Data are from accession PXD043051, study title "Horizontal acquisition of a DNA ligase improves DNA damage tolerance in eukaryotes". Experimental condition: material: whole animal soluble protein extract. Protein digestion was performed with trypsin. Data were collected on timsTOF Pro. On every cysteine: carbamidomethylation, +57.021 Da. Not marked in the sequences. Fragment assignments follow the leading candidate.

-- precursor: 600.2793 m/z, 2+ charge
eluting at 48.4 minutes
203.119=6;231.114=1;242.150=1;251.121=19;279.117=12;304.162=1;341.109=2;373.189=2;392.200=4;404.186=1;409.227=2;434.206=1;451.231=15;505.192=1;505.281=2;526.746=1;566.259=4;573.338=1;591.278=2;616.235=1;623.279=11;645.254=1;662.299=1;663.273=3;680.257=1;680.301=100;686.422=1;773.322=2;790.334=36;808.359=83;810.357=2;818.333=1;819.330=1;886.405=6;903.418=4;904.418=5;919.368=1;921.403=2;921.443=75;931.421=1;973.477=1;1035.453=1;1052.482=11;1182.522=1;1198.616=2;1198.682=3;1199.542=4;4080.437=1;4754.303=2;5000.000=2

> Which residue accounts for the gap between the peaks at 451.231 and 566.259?
With a residue mass of 115.027, aspartate (D) matches the gap of 115.028.

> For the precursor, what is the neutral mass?
1198.544 Da, i.e. (m/z − 1.00728) × 2.

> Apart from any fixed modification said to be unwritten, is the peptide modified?
None.

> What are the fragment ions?
* 242.150 = int(LQ)
* 251.121 = a(2)
* 279.117 = b(2)
* 304.162 = y(2)
* 373.189 = int(MLQ)
* 392.200 = b(3)
* 434.206 = y(3)-17
* 451.231 = y(3)
* 526.746 = y(9)^2
* 566.259 = y(4)
* 591.278 = p-18^2
* 623.279 = y(5)
* 663.273 = y(6)-17
* 680.301 = y(6)
* 808.359 = y(7)
* 904.418 = y(8)-17
* 921.443 = y(8)
* 1035.453 = y(9)-17
* 1052.482 = y(9)

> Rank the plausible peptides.
FMLQGGDFER
ID confidence: 99%